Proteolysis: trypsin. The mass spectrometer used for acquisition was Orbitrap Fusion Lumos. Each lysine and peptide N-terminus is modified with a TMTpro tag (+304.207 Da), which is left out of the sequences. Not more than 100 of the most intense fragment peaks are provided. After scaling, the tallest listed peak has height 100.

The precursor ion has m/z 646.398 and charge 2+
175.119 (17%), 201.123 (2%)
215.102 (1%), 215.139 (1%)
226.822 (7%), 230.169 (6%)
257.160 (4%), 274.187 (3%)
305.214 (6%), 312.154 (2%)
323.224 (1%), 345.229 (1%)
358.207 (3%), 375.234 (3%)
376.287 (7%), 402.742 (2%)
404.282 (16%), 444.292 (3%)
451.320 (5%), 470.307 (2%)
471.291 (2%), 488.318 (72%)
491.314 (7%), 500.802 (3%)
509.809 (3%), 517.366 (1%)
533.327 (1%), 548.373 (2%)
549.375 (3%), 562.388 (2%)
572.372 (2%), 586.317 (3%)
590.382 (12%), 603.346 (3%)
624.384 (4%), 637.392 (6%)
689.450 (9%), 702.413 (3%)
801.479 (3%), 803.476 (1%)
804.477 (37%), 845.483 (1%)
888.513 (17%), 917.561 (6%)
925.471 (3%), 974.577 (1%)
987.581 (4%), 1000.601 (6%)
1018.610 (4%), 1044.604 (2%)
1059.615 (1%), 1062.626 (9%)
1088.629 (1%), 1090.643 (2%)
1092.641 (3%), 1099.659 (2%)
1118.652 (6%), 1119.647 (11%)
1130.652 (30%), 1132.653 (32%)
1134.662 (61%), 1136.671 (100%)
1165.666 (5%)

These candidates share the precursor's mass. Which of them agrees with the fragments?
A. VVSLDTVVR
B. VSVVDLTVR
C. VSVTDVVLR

Best fit: B
Matched b and y fragment ions: 7 for A, 15 for B and 7 for C.

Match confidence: almost certain, 99%
Fragment assignments:
* 488.318 = y4+
* 804.477 = b5+
* 175.119 = y1+
* 888.513 = y8+
* 404.282 = b1+
* 590.382 = b3+
* 689.450 = b4+
* 376.287 = a1+
* 491.314 = b2+
* 917.561 = b6+
* 1000.601 = b7-H2O+
* 637.392 = precursor-H2O++
* 305.214 = whole tag
* 1018.610 = b7+
* 257.160 = y2-NH3+
* 375.234 = y3+
* 801.479 = y7+
* 702.413 = y6+
* 603.346 = y5+
* 274.187 = y2+
* 358.207 = y3-NH3+
* 586.317 = y5-NH3+
* 470.307 = y4-H2O+
* 471.291 = y4-NH3+
* 201.123 = internal-TV
* 572.372 = b3-H2O+
* 562.388 = a3+
* 1099.659 = b8-H2O+
* 215.102 = internal-VD
* 215.139 = internal-LT